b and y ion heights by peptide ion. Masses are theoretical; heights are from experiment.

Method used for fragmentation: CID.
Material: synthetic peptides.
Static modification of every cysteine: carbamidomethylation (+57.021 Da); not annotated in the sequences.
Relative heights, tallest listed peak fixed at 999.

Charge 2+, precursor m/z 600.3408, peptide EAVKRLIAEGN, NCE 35
190.0822=103 <y2+>
201.0870=103 <b2+>
319.1248=69 <y3+>
390.1619=241 <y4+>
405.7634=69 <b7++>
428.2504=34 <b4+>
441.2820=103 <b8++>
450.7667=172 <y8++>
500.3009=413 <y9++>
503.2460=138 <y5+>
505.8033=655 <b9++>
534.3140=310 <b10++>
535.8195=620 <y10++>
584.3515=207 <b5+>
616.3301=69 <y6+>
697.4355=207 <b6+>
772.4312=310 <y7+>
810.5196=999 <b7+>
881.5567=413 <b8+>
900.5261=241 <y8+>
999.5945=34 <y9+>
1010.5993=103 <b9+>
1067.6207=69 <b10+>
1070.6317=69 <y10+>

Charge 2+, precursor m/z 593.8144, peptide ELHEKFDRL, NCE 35
288.2030=200 <y2+>
380.1928=130 <b3+>
403.2299=70 <y3+>
404.2216=20 <y6++>
472.7511=999 <y7++>
509.2354=110 <b4+>
528.2671=440 <b8++>
529.2931=380 <y8++>
550.2984=250 <y4+>
637.3304=30 <b5+>
678.3933=320 <y5+>
807.4359=280 <y6+>
899.4258=120 <b7+>
944.4948=40 <y7+>

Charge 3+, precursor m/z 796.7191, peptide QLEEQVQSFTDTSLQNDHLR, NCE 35
242.1499=20 <b2+>
288.2030=30 <y2+>
371.1925=20 <b3+>
391.6988=20 <y6++>
425.2619=60 <y3+>
448.2408=50 <y7++>
491.7569=50 <y8++>
500.2351=30 <b4+>
540.2889=50 <y4+>
542.2807=170 <y9++>
599.7942=60 <y10++>
628.2937=20 <b5+>
650.3180=190 <y11++>
654.3318=140 <y5+>
723.8522=200 <y12++>
727.3621=30 <b6+>
767.3682=719 <y13++>
782.3904=170 <y6+>
831.3975=999 <y14++>
855.4207=20 <b7+>
880.9318=809 <y15++>
895.4744=90 <y7+>
942.4527=10 <b8+>
944.9610=500 <y16++>
982.5065=80 <y8+>
1009.4823=370 <y17++>
1074.0037=709 <y18++>
1083.5542=40 <y9+>
1089.5211=10 <b9+>
1107.5190=10 <b19++>
1130.5457=30 <y19++>
1198.5811=30 <y10+>
1299.6288=20 <y11+>
1446.6971=10 <y12+>

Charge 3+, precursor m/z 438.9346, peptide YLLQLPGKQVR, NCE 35
277.1547=110 <b2+>
342.7112=20 <y6++>
399.2532=20 <y7++>
463.2825=70 <y8++>
519.8246=999 <y9++>
576.3666=80 <y10++>
684.4152=10 <y6+>

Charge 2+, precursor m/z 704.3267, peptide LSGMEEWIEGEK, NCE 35
201.1234=30 <b2+>
258.1448=90 <b3+>
276.1554=30 <y2+>
333.1768=310 <y3+>
389.1853=70 <b4+>
445.7163=40 <y7++>
462.2195=490 <y4+>
510.2376=20 <y8++>
518.2279=150 <b5+>
575.3035=430 <y5+>
604.2686=200 <y10++>
647.2705=400 <b6+>
761.3828=689 <y6+>
833.3498=220 <b7+>
890.4254=809 <y7+>
946.4339=240 <b8+>
1019.4680=999 <y8+>
1075.4764=230 <b9+>
1132.4979=20 <b10+>
1150.5085=100 <y9+>
1207.5299=759 <y10+>
1261.5405=180 <b11+>
1294.5620=170 <y11+>

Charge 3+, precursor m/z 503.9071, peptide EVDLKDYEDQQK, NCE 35
147.1128=10 <y1+>
229.1183=20 <b2+>
259.6321=80 <y4++>
275.1714=30 <y2+>
293.1658=10 <b5++>
324.1534=90 <y5++>
403.2299=70 <y3+>
405.6851=90 <y6++>
463.1985=40 <y7++>
518.2569=999 <y4+>
527.2460=519 <y8++>
583.7880=110 <y9++>
641.3015=669 <y10++>
647.2995=320 <y5+>
682.3043=230 <b11++>
810.3629=30 <y6+>

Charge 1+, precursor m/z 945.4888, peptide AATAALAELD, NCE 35
386.2034=20 <b5+>
499.2875=80 <b6+>
560.2926=40 <y5+>
570.3246=130 <b7+>
631.3297=20 <y6+>
699.3672=579 <b8+>
702.3668=20 <y7+>
803.4146=30 <y8+>
812.4512=999 <b9+>
874.4517=10 <y9+>

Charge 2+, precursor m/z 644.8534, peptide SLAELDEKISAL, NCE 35
201.1234=147 <b2+>
203.1390=197 <y2+>
272.1605=229 <b3+>
290.1711=246 <y3+>
401.2031=311 <b4+>
403.2551=180 <y4+>
443.7295=16 <b8++>
444.7555=33 <y8++>
500.2715=82 <b9++>
509.2768=33 <y9++>
514.2871=999 <b5+>
531.3501=410 <y5+>
543.7875=295 <b10++>
544.7953=442 <y10++>
579.3060=982 <b11++>
601.3373=147 <y11++>
629.3141=279 <b6+>
660.3926=311 <y6+>
758.3567=295 <b7+>
775.4196=868 <y7+>
886.4517=410 <b8+>
888.5037=524 <y8+>
999.5357=917 <b9+>
1017.5463=213 <y9+>
1086.5677=770 <b10+>
1088.5834=377 <y10+>
1157.6049=377 <b11+>

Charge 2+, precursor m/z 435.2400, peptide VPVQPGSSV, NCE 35
197.1284=20 <b2+>
205.1183=140 <y2+>
292.1503=10 <y3+>
296.1969=50 <b3+>
349.1718=10 <y4+>
424.2554=889 <b4+>
446.2245=999 <y5+>
521.3082=10 <b5+>
574.2831=80 <y6+>
578.3297=40 <b6+>
665.3617=290 <b7+>
752.3937=480 <b8+>

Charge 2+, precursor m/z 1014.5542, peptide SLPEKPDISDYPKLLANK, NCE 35
332.1928=11 <y3+>
445.2769=22 <y4+>
541.7719=22 <b10++>
555.3137=11 <b5+>
558.3610=43 <y5+>
652.3665=22 <b6+>
686.4559=43 <y6+>
688.8746=22 <y12++>
735.8774=22 <b13++>
737.4010=22 <y13++>
767.3934=87 <b7+>
783.5087=130 <y7+>
792.4194=65 <b14++>
801.4485=152 <y14++>
848.9614=43 <b15++>
865.9698=65 <y15++>
880.4775=65 <b8+>
884.4800=33 <b16++>
914.4962=999 <y16++>
941.5015=98 <b17++>
946.5720=337 <y8+>
967.5095=22 <b9+>
971.0382=413 <y17++>
1061.5990=22 <y9+>
1082.5364=261 <b10+>
1148.6310=152 <y10+>
1245.5997=76 <b11+>
1261.7151=163 <y11+>
1376.7421=33 <y12+>
1470.7474=43 <b13+>
1473.7948=836 <y13+>
1583.8315=22 <b14+>
1601.8898=33 <y14+>
1696.9156=54 <b15+>
1767.9528=33 <b16+>
1827.9851=11 <y16+>

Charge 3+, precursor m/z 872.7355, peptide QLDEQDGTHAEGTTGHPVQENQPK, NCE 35
357.1768=20 <b3+>
372.2242=20 <y3+>
470.2484=130 <y8++>
486.2195=140 <b4+>
538.7778=50 <y9++>
567.2885=30 <y10++>
614.2780=20 <b5+>
615.3097=60 <y5+>
617.8124=50 <y11++>
668.3362=40 <y12++>
696.8469=320 <y13++>
729.3050=60 <b6+>
742.3184=30 <b14++>
743.3682=120 <y6+>
761.3682=190 <y14++>
786.3264=60 <b7+>
796.8868=290 <y15++>
839.3586=190 <b16++>
842.4366=100 <y7+>
865.4163=130 <y16++>
887.3741=10 <b8+>
915.9401=70 <y17++>
937.4192=20 <b18++>
939.4894=999 <y8+>
944.4508=999 <y18++>
1001.9643=370 <y19++>
1024.4330=20 <b9+>
1065.9697=160 <b20++>
1076.5483=30 <y9+>
1095.4701=20 <b10+>
1122.9912=40 <b21++>
1130.5149=120 <y21++>
1133.5698=60 <y10+>
1187.0205=60 <b22++>
1188.0283=370 <y22++>
1224.5127=20 <b11+>
1234.6174=20 <y11+>
1235.5469=30 <b23++>
1244.5704=40 <y23++>
1335.6652=10 <y12+>
1392.6866=30 <y13+>